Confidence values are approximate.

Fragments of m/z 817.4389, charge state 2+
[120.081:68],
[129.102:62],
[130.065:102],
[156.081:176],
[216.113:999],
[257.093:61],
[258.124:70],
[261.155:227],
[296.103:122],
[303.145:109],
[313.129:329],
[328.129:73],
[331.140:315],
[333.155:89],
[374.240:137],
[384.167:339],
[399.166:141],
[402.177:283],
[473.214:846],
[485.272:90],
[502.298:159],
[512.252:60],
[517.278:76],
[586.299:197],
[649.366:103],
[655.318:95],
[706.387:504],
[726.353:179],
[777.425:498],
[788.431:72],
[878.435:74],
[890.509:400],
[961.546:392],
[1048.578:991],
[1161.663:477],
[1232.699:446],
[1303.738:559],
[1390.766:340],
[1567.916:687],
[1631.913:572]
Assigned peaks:
261.155,y2 +NK
374.240,y3 +I
502.298,y4 +Q
649.366,y5 +F
706.387,y6 +G
777.425,y7 +A
890.509,y8 +L
961.546,y9 +A
1048.578,y10 +S
1161.663,y11 +L
1232.699,y12 +A
1303.738,y13 +A
1390.766,y14 +S
331.140,b2 +(cam)-WS
402.177,b3 +A
473.214,b4 +A
586.299,b5 +L
129.102,y1-H2O
485.272,y4-NH3
313.129,b2-H2O
384.167,b3-H2O
655.318,b6-H2O
726.353,b7-H2O
216.113,a1
303.145,a2
333.155,int GFQ
120.081,imm F
Likeliest peptide: (cam)-WSAALSALAGFQINK
Match confidence: fairly confident, 90%
Modifications: carbamidomethylation on the N-terminus
Formula: C75H116N20O21
Calculated mass: 1632.8624 Da
Matched intensity: 80%
Cleavages seen: 13 of 14
From protein: Type IX secretion system membrane protein PorP/SprF (Fjoh_3951, A5FCV6)
Position in protein: 245-259

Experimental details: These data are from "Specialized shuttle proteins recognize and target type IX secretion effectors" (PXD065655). Organism(s): Flavobacterium johnsoniae. The sample: strain: CJ1827 (streptomycin-resistant derivative of ATCC 17061); material: cell lysate; medium: Casitone Yeast Extract (CYE); extract: anti-GFP co-immunoprecipitation after DSSO cross-linking. The sample was digested using trypsin. Instrument | Q Exactive Plus. The software merged each recognised isotope cluster into one peak at charge 1.